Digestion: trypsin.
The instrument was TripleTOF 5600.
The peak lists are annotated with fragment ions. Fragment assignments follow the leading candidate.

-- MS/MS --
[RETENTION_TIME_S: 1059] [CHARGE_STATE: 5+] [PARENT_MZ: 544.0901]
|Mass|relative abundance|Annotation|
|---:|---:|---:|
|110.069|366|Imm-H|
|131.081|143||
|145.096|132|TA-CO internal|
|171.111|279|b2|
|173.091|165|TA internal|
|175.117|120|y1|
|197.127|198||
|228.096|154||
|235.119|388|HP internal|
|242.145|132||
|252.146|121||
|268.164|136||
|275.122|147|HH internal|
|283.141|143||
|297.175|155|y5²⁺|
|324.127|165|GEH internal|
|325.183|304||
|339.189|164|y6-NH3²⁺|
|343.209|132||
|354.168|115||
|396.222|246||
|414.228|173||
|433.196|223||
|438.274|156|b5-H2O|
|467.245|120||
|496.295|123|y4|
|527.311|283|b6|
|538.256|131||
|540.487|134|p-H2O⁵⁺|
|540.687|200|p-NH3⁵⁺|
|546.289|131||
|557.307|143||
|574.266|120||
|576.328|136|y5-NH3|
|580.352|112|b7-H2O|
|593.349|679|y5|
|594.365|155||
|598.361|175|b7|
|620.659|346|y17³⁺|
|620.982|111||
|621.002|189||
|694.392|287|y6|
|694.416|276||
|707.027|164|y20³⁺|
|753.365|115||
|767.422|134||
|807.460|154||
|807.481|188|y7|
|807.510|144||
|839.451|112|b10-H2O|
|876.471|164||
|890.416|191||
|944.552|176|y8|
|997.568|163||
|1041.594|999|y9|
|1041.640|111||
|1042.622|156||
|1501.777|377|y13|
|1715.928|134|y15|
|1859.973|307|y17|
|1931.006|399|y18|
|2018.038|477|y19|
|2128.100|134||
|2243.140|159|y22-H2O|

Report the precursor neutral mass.
Applying (m/z − 1.00728) × 5 yields 2715.414 Da.

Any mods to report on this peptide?
No, none to report.

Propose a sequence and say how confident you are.
IGALTAATSAGSTLGEHHPHLTPLAHR
Confidence: 0.99

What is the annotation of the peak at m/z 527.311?
m/z 527.311 = b6; the first 6 residues (IGALTA), charge 1+.

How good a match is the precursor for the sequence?
Using the theoretical m/z of 544.0914, one obtains an error of -2.3 ppm.

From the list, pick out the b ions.
b2, b6 and b7.